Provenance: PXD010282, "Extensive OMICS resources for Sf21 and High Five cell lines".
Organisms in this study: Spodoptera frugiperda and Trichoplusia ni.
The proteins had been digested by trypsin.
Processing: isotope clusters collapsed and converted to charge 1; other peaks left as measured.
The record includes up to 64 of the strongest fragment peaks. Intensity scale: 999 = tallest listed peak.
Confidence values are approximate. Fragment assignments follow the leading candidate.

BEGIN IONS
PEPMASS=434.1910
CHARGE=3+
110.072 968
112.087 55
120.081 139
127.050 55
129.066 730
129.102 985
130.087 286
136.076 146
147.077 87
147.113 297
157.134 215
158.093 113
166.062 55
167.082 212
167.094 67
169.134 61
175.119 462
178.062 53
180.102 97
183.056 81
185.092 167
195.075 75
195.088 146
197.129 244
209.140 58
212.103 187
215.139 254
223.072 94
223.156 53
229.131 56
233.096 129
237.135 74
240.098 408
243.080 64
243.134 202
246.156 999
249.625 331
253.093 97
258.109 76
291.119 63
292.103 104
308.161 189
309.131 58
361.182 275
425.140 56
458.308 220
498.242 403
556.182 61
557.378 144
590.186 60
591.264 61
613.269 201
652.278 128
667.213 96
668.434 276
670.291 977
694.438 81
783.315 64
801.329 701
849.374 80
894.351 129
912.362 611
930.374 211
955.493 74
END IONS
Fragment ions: 175.12 [y1 +R]; 246.16 [y2 +A]; 361.18 [y3 +D]; 498.24 [y4 +H]; 249.63 [y4++]; 613.27 [y5 +D]; 670.29 [y6 +G]; 801.33 [y7 +M]; 930.37 [y8 +E]; 258.11 [b2 +EQ]; 158.09 [y1-NH3]; 229.13 [y2-NH3]; 652.28 [y6-H2O]; 783.32 [y7-H2O]; 912.36 [y8-H2O]; 240.10 [b2-H2O]; 215.14 [int(IE-CO)]; 243.13 [int(IE)]; 253.09 [int(DH)]; 425.14 [int(GDHD)]; 110.07 [Imm-H]; 112.09 [Imm-R-NH3]
Peptide call: EQIEMGDHDAR
Estimated probability: 99%
Lower-ranked matches: none
Formula: C51H81N17O21S
Precursor error: -0.1 ppm
Bond coverage: 9 of 10
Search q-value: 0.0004
Observed mass: 1299.551 Da
Order taken from the database: E1-Q2